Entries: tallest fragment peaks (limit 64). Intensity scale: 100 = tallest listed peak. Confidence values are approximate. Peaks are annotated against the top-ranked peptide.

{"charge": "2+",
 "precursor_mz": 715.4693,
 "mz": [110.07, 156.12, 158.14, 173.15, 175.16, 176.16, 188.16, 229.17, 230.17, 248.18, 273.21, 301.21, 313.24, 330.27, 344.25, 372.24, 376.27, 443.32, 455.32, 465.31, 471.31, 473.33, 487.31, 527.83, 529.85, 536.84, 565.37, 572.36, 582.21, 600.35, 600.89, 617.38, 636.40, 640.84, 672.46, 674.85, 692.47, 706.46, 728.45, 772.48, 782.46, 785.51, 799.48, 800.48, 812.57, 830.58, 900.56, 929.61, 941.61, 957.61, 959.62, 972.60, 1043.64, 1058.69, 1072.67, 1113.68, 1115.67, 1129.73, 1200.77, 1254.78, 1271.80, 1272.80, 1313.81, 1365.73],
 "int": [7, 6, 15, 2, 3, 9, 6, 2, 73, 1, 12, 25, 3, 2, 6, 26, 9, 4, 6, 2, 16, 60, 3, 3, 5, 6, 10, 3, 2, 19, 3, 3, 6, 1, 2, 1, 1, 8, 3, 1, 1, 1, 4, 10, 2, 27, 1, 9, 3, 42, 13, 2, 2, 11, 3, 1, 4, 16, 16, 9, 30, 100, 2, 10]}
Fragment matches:
376.27 y1
473.33 y2
830.58 y3
959.62 y4
1058.69 y5
529.85 y5²⁺
1129.73 y6
565.37 y6²⁺
301.21 b1
372.24 b2
471.31 b3
600.35 b4
957.61 b5
527.83 b6²⁺
455.32 y2-H2O
812.57 y3-H2O
941.61 y4-H2O
273.21 a1
344.25 a2
443.32 a3
572.36 a4
929.61 a5
706.46 prec-H2O²⁺
487.31 internal-EK(+229.16)
230.17 cleaved tag
Shortlist:
1) (+229.16)-AAVEK(+229.16)PK(+229.16) | 99%
Mods: a TMT 6/10/11-plex tag on the N-terminus, a TMT 6/10/11-plex tag on K5 and a TMT 6/10/11-plex tag on K7 | Formula: C57[13C]12H119N12[15N]3O16 | Calculated monoisotopic mass: 1428.9273 Da | Explained intensity: 59% | Cleavages seen: 6 of 6 | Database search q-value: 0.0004 | Taxon: Nematostella vectensis

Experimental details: Taxon: Nematostella vectensis. Recorded for this sample: material: decellularized mesoglea (extracellular matrix). Proteins were cut into peptides with trypsin. MS/MS acquired on Q Exactive.